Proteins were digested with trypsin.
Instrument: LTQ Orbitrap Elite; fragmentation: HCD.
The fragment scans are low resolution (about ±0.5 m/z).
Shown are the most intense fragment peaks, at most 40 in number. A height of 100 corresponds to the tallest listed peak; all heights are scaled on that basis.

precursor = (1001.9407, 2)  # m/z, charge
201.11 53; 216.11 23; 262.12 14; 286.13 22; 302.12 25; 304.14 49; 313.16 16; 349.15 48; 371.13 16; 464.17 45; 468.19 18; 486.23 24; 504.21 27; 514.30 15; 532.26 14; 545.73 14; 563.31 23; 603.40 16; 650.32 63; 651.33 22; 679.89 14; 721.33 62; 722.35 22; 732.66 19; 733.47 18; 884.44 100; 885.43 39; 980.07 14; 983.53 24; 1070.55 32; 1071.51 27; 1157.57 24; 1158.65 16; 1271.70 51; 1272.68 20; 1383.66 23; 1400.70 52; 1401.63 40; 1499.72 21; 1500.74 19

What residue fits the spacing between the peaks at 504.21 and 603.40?
Taking the difference yields 99.19, in agreement with valine (V), residue mass 99.07.

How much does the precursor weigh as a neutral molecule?
2001.867 Da, which is the difference m/z − 1.00728 multiplied by 2.

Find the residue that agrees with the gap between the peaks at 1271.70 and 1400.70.
That is a gap of 129.00, so it matches glutamate (E) (residue mass 129.04).

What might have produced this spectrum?
* AETSDVENSSVYASVDSKD [very strong]

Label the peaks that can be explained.
262.12,y2
349.15,y3
464.17,y4
563.31,y5
650.32,y6
721.33,y7
884.44,y8
983.53,y9
1070.55,y10
1157.57,y11
1271.70,y12
1400.70,y13
1499.72,y14
201.11,b2
302.12,b3
504.21,b5
603.40,b6
1383.66,y13-NH3
371.13,b4-H2O
486.23,b5-H2O
651.33,y6 13C
722.35,y7 13C
885.43,y8 13C
1071.51,y10 13C
1158.65,y11 13C
1272.68,y12 13C
1401.63,y13 13C
1500.74,y14 13C